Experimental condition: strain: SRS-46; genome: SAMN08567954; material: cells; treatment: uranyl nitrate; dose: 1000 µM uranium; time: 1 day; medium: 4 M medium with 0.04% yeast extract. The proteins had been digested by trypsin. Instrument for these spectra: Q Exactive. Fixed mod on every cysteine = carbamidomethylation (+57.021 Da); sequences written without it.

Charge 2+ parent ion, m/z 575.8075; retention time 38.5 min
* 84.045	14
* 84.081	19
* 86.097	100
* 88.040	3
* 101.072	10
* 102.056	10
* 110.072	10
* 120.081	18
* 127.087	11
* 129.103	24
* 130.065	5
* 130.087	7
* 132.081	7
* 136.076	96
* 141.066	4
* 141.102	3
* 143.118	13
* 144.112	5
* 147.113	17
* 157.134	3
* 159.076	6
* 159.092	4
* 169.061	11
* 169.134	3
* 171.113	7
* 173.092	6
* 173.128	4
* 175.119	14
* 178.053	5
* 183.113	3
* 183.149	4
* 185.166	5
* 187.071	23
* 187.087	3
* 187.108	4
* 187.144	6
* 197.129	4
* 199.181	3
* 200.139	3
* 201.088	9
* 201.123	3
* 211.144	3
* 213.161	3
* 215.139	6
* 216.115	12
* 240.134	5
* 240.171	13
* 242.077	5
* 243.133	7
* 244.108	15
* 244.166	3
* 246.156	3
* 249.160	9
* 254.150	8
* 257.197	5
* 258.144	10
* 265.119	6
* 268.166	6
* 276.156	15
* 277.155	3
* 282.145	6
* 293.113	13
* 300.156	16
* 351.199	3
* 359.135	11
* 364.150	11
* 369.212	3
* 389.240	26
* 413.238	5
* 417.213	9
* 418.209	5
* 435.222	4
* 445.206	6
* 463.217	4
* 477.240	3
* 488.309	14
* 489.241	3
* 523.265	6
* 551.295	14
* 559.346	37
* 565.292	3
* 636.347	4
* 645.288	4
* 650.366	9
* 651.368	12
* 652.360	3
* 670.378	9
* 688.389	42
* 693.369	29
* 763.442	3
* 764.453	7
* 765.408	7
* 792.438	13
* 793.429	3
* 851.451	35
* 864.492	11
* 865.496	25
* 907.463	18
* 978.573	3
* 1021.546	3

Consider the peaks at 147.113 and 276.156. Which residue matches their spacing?
Difference 129.043, in line with glutamate (E) (residue mass 129.043).

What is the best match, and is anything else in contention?
#1 EGLYEAVLEK, very strong, 99%

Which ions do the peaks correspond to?
86.097 → L/I immonium
136.076 → Y immonium
688.389 → y6
559.346 → y5
851.451 → y7
389.240 → y3
129.103 → y1-H2O
187.071 → b2
84.081 → K-NH3 immonium
147.113 → y1
300.156 → b3
276.156 → y2
84.045 → E-H2O immonium
488.309 → y4
143.118 → int GL-CO
293.113 → int YE
364.150 → int YEA
169.061 → b2-H2O
258.144 → y2-H2O
102.056 → a1
201.088 → int EA
249.160 → int LY-CO
670.378 → y6-H2O
130.087 → y1-NH3
171.113 → int GL
243.133 → int LE
282.145 → b3-H2O
173.092 → int EA-CO
215.139 → int LE-CO
159.076 → a2
265.119 → int YE-CO
445.206 → b4-H2O
413.238 → int EAVL
185.166 → int VL-CO
463.217 → b4
645.288 → b6-H2O
435.222 → a4
277.155 → int LY
213.161 → int VL

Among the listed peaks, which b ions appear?
b2, b3 and b4.

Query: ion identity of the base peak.
The m/z 86.097 peak is L/I immonium, meaning the immonium ion of leucine or isoleucine.

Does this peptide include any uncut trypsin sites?
Missed sites: 0.

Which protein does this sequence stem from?
TetR family transcriptional regulator (WT26_33065, A0A1B4Q317, Burkholderia cepacia), residues 72 to 81; the same sequence is also encoded elsewhere (other genes: 11).